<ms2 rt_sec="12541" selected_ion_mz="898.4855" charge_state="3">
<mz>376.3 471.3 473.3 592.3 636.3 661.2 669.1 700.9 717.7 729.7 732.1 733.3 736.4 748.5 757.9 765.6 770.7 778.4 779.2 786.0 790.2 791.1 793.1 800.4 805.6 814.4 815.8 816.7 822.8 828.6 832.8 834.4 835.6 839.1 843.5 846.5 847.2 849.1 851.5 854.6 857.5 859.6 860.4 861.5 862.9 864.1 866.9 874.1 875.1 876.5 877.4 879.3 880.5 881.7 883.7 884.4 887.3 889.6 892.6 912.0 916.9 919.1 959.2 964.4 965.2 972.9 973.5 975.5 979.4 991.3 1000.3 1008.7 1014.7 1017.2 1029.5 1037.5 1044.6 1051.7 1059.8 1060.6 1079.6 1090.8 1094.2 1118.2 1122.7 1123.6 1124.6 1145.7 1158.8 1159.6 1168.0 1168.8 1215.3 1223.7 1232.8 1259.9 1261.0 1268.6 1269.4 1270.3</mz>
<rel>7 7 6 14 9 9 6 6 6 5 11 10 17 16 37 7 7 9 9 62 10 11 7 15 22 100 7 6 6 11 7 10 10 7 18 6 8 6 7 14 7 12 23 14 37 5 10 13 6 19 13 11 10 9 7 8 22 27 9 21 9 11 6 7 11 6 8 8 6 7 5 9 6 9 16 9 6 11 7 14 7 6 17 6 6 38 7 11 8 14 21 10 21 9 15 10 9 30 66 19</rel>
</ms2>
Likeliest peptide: (+229.16)-ENFQIFDFSLTK(+229.16)EEMK(+229.16) (very high)
Elemental formula: C115[13C]12H196N23[15N]3O35S; Theoretical neutral mass: 2692.4391 Da; Precursor error: -1.6 ppm; Explained intensity: 22%; Cleavages seen: 12 of 15; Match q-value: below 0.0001; From protein: Aldo-keto reductase family 1 member D1 (Akr1d1, P31210); Protein positions: 282-297; Organism: Rattus norvegicus
Assigned peaks: y1 (376.3); b2 (473.3); a3 (592.3); y3 or b8++ (636.3); b4 (748.5); y4 (765.6); y9++ (786.0); y10++ or b5-H2O (843.5); prec-H2O+++ (892.6); y11++ (916.9); y12++ (973.5); b6 (1008.7); b13++ (1029.5); b14++ (1094.2); y5 (1122.7); b7 (1123.6); b7 13C (1124.6); y15++ (1168.0); y6 (1223.7)

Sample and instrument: The origin of the sample is Rattus norvegicus. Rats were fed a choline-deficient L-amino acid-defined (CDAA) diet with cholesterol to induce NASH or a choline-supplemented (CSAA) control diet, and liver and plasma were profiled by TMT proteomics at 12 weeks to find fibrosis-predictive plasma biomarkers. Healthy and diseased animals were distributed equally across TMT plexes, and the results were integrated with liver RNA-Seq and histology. Sample conditions: strain: Han Wistar (RjHan:WI); time: 12 weeks on diet; diet: CDAA and CSAA animals mixed in one TMT plex. Digested with trypsin. Tandem mass spectra were obtained on Orbitrap Fusion Lumos by means of CID fragmentation. MS2 resolution: low (0.5 m/z tolerance).